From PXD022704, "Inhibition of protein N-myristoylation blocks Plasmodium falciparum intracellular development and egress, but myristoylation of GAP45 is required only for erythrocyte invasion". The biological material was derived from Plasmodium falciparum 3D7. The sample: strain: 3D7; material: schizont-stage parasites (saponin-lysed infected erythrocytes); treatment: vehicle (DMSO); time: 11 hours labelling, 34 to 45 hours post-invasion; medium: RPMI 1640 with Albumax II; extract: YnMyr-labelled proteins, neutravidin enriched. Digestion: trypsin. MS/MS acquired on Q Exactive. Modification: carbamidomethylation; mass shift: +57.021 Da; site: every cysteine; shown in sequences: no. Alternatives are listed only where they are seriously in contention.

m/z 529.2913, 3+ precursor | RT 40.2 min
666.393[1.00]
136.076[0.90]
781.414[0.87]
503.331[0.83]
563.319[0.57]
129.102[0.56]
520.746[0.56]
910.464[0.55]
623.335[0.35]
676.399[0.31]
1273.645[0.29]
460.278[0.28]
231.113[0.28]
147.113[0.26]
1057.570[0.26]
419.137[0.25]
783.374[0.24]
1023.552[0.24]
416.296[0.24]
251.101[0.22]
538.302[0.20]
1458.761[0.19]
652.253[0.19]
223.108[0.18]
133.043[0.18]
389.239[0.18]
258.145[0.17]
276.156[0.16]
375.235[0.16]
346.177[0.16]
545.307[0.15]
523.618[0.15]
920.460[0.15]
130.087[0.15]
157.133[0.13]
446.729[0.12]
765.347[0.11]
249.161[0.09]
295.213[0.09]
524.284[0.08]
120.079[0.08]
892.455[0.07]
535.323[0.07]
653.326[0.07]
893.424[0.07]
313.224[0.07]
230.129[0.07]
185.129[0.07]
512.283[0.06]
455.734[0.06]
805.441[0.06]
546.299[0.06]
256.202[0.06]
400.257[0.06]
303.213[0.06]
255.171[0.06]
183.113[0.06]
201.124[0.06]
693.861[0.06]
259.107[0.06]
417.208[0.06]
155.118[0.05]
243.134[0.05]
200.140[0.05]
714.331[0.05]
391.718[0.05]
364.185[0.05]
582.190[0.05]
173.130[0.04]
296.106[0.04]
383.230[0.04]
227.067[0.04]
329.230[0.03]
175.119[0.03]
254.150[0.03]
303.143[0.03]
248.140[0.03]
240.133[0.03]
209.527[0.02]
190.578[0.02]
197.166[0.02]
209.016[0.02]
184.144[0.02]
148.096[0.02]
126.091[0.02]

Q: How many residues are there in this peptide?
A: Peptide length = 13 residues.

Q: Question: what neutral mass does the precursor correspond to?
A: By the relation M = (m/z − 1.00728) × 3, M is 1584.852 Da.

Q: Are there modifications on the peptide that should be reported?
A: No modifications to list.

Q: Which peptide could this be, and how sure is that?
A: KALSYLEDYSLRK (confidence 0.99)

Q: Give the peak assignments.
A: 666.393 y5, 136.076 Imm-Y, 781.414 y6, 503.331 y4, 563.319 b5, 129.102 y1-H2O, 910.464 y7, 676.399 b6, 1273.645 y10, 147.113 y1, 1023.552 y8, 416.296 y3, 251.101 internal SY, 223.108 internal SY-CO, 346.177 internal LSY-H2O, 545.307 b5-H2O, 523.618 precursor-NH3+++, 920.460 b8, 130.087 y1-NH3, 157.133 internal AL-CO, 446.729 y7-H2O++, 295.213 b3-H2O, 892.455 y7-H2O, 535.323 a5, 893.424 y7-NH3, 313.224 b3, 185.129 internal AL, 512.283 y8++, 455.734 y7++, 805.441 b7, 546.299 b5-NH3, 400.257 b4, 303.213 y2, 183.113 b2-NH3, 201.124 internal LS, 693.861 y11++, 243.134 internal LE, 200.140 b2, 364.185 internal LSY, 173.130 internal LS-CO, 383.230 b4-NH3

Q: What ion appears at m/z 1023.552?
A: Peak m/z 1023.552 -> y8: the last 8 residues (LEDYSLRK), charge 1+.